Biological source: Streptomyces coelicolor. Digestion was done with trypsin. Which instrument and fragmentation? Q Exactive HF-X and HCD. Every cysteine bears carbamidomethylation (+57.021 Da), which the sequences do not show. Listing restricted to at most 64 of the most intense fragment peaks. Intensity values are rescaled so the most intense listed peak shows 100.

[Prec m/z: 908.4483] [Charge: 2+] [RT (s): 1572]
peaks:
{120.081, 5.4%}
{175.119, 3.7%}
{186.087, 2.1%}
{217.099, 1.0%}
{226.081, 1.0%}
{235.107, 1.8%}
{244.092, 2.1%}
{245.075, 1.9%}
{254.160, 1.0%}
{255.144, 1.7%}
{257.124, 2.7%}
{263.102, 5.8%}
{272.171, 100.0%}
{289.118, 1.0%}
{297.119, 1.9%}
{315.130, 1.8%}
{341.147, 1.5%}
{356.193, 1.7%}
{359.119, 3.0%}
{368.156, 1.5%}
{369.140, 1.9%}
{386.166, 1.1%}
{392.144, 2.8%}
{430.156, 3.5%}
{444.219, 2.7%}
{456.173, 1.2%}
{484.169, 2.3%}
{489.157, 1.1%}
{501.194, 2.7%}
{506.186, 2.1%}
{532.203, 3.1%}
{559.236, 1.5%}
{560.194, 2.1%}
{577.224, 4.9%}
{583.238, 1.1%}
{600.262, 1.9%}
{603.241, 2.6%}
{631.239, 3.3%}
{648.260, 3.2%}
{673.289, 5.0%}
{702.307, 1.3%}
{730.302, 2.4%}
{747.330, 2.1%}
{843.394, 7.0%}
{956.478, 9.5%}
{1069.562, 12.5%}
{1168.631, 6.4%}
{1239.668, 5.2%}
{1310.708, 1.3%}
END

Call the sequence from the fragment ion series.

The precursor, m/z 908.4483 with charge state 2+, has neutral mass 1814.882 Da.

The y ladder begins at 19.018 (water plus a proton) and is read from the C-terminus:
y1 175.119: +156.101 = R
y2 272.171: +97.052 = P
y4 444.219: +172.048 = a mass that would fit D + G
y6 673.289: +229.070 = a mass that would fit D + N
y(n) 843.394: +170.105 = a mass that would fit A + V, or G + L/I
y(n) 956.478: +113.084 = L/I
y(n) 1069.562: +113.084 = L/I
y(n) 1168.631: +99.069 = V
y(n) 1239.668: +71.037 = A
y(n) 1310.708: +71.040 = A
Delta (MH+ - last y): 505.18 = an unresolved gap

The b-ion series, read from the N-terminus, with a start of 1.007 (one proton):
b2 263.102: +262.095 = a mass that would fit D + F, or M + M
b3 392.144: +129.042 = E
b4 506.186: +114.042 = N
b5 577.224: +71.038 = A
b6 648.260: +71.036 = A
b7 747.330: +99.070 = V

So far the sequence reads [262.095 Da]ENAAVLL[170.105 Da][229.070 Da][172.048 Da]PR, with masses in place of the unread parts. L is written for L/I.

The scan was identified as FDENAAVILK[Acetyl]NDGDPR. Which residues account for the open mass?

262.095: FD, 262.095 by calculation
170.105: K[Acetyl], 170.106 by calculation
229.070: ND, 229.070 by calculation
172.048: GD, 172.048 by calculation
Calculated mass 1814.880 Da; observed 1814.882 Da.

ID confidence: secure
Labelled peaks: 175.119: y1, 272.171: y2, 444.219: y4, 673.289: y6, 843.394: y7, 956.478: y8, 1069.562: y9, 1168.631: y10, 1239.668: y11, 1310.708: y12, 263.102: b2, 392.144: b3, 506.186: b4, 577.224: b5, 648.260: b6, 747.330: b7, 254.160: y2-H2O, 255.144: y2-NH3, 489.157: b4-NH3, 560.194: b5-NH3, 631.239: b6-NH3, 730.302: b7-NH3, 235.107: a2, 186.087: NA internal, 226.081: EN-H2O internal, 244.092: EN internal, 245.075: DE internal, 257.124: NAA internal, 297.119: ENA-H2O internal, 315.130: ENA internal, 356.193: NAAV internal, 359.119: DEN internal, 386.166: ENAA internal, 430.156: DENA internal, 120.081: immonium F